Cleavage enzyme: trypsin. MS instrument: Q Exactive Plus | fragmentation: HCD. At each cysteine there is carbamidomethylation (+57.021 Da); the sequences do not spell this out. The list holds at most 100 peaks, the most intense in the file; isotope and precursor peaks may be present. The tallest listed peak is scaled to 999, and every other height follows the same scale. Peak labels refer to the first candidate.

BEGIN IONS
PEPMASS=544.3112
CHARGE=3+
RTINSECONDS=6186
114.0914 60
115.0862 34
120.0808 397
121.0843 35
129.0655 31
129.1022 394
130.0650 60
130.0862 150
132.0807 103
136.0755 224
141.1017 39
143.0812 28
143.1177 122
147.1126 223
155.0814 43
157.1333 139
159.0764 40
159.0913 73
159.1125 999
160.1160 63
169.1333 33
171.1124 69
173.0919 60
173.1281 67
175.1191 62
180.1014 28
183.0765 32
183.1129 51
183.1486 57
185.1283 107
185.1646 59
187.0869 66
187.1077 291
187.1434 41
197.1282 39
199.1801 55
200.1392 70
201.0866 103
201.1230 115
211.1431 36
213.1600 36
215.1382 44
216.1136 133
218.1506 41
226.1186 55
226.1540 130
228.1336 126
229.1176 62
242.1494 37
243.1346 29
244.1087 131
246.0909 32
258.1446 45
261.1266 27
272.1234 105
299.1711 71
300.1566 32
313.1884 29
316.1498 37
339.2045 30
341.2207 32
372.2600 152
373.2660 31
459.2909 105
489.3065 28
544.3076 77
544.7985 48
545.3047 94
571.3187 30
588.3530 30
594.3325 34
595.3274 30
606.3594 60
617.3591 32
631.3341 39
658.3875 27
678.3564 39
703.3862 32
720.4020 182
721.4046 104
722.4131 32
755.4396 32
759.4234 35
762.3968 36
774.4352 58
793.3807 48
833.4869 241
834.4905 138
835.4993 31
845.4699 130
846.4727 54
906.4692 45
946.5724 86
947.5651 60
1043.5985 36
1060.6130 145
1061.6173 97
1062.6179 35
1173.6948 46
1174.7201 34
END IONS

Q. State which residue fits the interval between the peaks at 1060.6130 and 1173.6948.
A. Here the gap is 113.0818, a match for leucine or isoleucine (L/I) with its residue mass of 113.0841.

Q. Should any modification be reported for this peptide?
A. No reportable modification.

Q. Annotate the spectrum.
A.
* 147.1126 = y1
* 372.2600 = y3
* 459.2909 = y4
* 606.3594 = y5
* 720.4020 = y6
* 833.4869 = y7
* 946.5724 = y8
* 1060.6130 = y9
* 1173.6948 = y10
* 658.3875 = y12++
* 187.1077 = b2
* 316.1498 = b3
* 129.1022 = y1-H2O
* 130.0862 = y1-NH3
* 588.3530 = y5-H2O
* 159.1125 = a2
* 544.3076 = precursor+++
* 115.0862 = int. AA-CO
* 143.0812 = int. AA
* 157.1333 = int. AL-CO
* 173.0919 = int. EA-CO
* 183.0765 = int. EA-H2O
* 185.1283 = int. AL
* 200.1392 = int. LN-CO
* 201.0866 = int. EA
* 201.1230 = int. VE-CO
* 226.1540 = int. PK
* 228.1336 = int. LN
* 229.1176 = int. VE
* 272.1234 = int. EAA
* 299.1711 = int. ALN
* 300.1566 = int. VEA
* 313.1884 = int. SPK
* 341.2207 = int. LNI
* 120.0808 = F immonium
* 121.0843 = F immonium isotope
* 160.1160 = a2 isotope
* 373.2660 = y3 isotope
* 721.4046 = y6 isotope
* 722.4131 = y6 2nd isotope
* 834.4905 = y7 isotope
* 835.4993 = y7 2nd isotope
* 1061.6173 = y9 isotope
* 1062.6179 = y9 2nd isotope

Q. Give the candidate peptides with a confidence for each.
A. SVEAALNILNFSPKK
Confidence: very high, 99%

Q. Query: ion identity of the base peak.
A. That peak, m/z 159.1125, is a2: the first 2 residues (SV), charge 1+, minus CO.

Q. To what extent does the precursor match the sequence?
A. Error in ppm: +1.7 (calculated m/z 544.3103).

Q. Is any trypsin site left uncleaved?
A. 1 missed: after K14.